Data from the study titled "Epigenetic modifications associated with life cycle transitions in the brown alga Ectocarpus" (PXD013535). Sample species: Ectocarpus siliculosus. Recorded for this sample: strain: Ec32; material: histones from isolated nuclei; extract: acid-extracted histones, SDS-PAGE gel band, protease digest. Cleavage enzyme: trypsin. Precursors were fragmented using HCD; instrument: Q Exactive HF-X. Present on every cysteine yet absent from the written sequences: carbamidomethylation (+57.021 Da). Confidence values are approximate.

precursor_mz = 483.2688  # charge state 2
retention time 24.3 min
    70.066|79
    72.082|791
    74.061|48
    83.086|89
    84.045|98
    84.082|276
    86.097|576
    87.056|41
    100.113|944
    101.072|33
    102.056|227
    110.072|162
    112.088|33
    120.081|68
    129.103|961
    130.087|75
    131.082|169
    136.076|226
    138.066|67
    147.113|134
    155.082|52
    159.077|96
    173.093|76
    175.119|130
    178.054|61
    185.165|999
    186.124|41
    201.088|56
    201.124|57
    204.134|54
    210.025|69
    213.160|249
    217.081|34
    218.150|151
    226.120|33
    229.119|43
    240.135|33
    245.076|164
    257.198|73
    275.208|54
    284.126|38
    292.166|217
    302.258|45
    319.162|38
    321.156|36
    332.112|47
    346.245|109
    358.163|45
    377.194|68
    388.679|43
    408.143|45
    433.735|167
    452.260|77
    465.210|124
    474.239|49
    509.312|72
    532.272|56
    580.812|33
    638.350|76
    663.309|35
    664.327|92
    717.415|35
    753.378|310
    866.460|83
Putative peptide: VLDEYKKA
How sure: 0.99
Mods: none | Elemental formula: C44H72N10O14 | Precursor error: +0.1 ppm | Matched intensity: 54% | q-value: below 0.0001 | Source protein: Fructose-1,6-bisphosphatase, cytosolic (Esi_0142_0023, D7FK80) | Protein's organism: Ectocarpus siliculosus | Measured neutral mass: 964.523 Da | Residues the ladder does not order: K7-A8
Interpreted peaks: {"a2": 185.165, "imm V": 72.082, "imm L/I": 86.097, "y6": 753.378, "imm K-NH3": 84.082, "b2": 213.160, "imm E": 102.056, "imm Y": 136.076, "int YK": 292.166, "y7++": 433.735, "int DE": 245.076, "y2": 218.150, "y3": 346.245, "imm E-H2O": 84.045, "y7": 866.460, "y5": 638.350, "int KK": 257.198, "y4": 509.312, "y6++": 377.194, "y2-NH3": 201.124, "int LDE": 358.163, "int DEY": 408.143, "int LD": 229.119, "int DE-CO": 217.081}